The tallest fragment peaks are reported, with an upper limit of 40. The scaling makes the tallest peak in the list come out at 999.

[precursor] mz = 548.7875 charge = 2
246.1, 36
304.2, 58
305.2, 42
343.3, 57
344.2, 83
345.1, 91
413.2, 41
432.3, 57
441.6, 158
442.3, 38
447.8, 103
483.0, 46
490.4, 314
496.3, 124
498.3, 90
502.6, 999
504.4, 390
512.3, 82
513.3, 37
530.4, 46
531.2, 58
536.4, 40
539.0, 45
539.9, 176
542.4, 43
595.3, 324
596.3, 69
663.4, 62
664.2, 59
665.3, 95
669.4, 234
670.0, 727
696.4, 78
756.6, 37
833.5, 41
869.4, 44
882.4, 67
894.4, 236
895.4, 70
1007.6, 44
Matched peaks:
y6	665.3
y8 +GF	869.4
b4	432.3
b5 +Y	595.3
b8 +PSD	894.4
b8^2+	447.8
b9 +I	1007.6
b9^2+	504.4
y9-H2O^2+	490.4
parent-H2O^2+	539.9
b5 isotope	596.3
b8 isotope	895.4
Peptide candidates: {"VKGFYPSDIA": "almost certain, 99%"}
Molecular formula: C52H77N11O15 | Error: +0.4 ppm | Matched intensity: 35% | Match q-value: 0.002 | Measured neutral mass: 1095.560 Da | Cleavage: one end was not made by the enzyme

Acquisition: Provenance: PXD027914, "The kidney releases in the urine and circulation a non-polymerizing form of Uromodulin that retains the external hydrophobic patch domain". The sample comes from Homo sapiens. Conditions of this sample: method: Orbitrap Fusion Lumos, chymotrypsin digest, CID. Digestion was done with chymotrypsin. MS/MS fragmentation: CID. Fragment masses are of low resolution, good to about 0.5 m/z.